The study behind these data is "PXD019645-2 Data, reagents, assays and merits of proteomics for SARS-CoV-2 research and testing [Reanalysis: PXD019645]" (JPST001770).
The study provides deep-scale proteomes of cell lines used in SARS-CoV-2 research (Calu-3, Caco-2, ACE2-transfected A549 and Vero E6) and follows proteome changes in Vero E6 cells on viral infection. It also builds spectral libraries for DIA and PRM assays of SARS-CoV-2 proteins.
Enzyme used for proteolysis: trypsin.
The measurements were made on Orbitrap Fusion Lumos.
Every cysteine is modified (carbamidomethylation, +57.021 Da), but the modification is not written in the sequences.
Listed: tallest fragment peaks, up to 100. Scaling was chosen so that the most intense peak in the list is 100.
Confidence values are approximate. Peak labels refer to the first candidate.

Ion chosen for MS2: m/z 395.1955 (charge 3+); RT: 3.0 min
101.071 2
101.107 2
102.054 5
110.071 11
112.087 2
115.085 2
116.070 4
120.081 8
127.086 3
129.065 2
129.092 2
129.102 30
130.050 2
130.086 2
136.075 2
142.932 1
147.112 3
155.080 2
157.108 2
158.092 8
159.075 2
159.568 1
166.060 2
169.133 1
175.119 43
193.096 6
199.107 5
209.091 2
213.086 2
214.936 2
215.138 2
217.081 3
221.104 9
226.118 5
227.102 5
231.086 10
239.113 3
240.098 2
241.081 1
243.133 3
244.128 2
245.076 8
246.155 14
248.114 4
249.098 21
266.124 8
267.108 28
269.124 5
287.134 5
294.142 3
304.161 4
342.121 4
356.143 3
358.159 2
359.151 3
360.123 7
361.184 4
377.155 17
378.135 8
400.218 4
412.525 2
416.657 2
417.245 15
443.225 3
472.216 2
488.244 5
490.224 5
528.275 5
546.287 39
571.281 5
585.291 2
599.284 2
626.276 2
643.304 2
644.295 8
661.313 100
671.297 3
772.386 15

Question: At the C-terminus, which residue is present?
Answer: Arginine, symbol R.

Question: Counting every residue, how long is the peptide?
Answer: The peptide is 11 residues long.

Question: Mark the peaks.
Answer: y(1)+ +R = 175.119 | y(2)+ +A = 246.155 | y(3)+ +D = 361.184 | y(4)+ +E = 490.224 | y(5)++ +P = 294.142 | y(6)+ +G = 644.295 | b(4)+ = 443.225 | y(1)-H2O+ = 157.108 | y(1)-NH3+ = 158.092 | y(4)-H2O+ = 472.216 | b(2)-H2O++ = 120.081 | a(1)+ = 101.107 | Imm-Q = 101.071 | Imm-E = 102.054 | Imm-R-NH3 = 112.087

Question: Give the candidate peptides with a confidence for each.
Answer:
1. KQEGPGPEDAR - 99%